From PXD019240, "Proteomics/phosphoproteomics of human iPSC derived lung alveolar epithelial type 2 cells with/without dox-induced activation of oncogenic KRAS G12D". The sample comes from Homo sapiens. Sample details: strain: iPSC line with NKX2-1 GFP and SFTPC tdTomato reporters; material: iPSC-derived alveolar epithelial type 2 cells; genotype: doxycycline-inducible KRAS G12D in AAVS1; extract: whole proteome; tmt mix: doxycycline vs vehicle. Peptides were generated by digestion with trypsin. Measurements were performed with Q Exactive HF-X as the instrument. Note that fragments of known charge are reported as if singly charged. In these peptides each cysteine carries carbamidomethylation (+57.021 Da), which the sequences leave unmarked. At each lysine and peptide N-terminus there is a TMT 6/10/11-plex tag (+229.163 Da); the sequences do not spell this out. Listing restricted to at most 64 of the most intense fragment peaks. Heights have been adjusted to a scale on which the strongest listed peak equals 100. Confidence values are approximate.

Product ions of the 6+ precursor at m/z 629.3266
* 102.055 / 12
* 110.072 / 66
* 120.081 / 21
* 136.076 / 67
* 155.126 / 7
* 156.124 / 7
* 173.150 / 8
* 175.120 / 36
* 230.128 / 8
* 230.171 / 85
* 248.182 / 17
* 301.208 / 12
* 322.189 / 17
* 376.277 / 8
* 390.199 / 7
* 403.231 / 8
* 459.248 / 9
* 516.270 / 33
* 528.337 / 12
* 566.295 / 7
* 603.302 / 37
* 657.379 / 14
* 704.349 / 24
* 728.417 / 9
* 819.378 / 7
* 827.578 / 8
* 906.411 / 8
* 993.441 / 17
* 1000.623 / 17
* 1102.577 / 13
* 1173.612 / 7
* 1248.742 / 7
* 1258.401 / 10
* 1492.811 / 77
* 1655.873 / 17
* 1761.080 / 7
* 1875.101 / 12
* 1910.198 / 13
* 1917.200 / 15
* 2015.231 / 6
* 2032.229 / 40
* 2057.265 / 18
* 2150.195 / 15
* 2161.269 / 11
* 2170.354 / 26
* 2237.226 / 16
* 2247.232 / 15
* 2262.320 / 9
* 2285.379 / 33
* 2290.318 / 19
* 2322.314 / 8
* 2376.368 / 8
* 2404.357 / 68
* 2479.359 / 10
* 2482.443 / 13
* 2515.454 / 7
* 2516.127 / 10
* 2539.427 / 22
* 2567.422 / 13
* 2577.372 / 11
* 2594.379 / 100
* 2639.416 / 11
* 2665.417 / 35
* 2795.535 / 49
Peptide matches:
1. AINEAYKEDYHKSLEDALSSDTSGHFR, 99%
Calculated monoisotopic mass: 3769.9156 Da
Matched intensity: 58%
Cleavages seen: 21 of 26
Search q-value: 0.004
Source protein: Annexin A6 (ANXA6, P08133)
Precursor neutral mass: 3769.916 Da
Order taken from the database: I2-N3, Y6-K7, E8-D9, H11-K12, L14-E15
Peaks accounted for: 175.120 y(1) | 322.189 y(2) | 459.248 y(3) | 230.128 y(3)++ | 516.270 y(4) | 603.302 y(5) | 704.349 y(6) | 819.378 y(7) | 906.411 y(8) | 993.441 y(9) | 301.208 b(1) | 528.337 b(3) | 657.379 b(4) | 728.417 b(5) | 1248.742 b(7) | 1492.811 b(9) | 1655.873 b(10) | 2150.195 b(12) | 2237.226 b(13) | 2479.359 b(15) | 2594.379 b(16) | 2665.417 b(17) | 2577.372 b(16)-NH3 | 102.055 immonium E | 110.072 immonium H | 120.081 immonium F | 136.076 immonium Y | 230.171 tag ion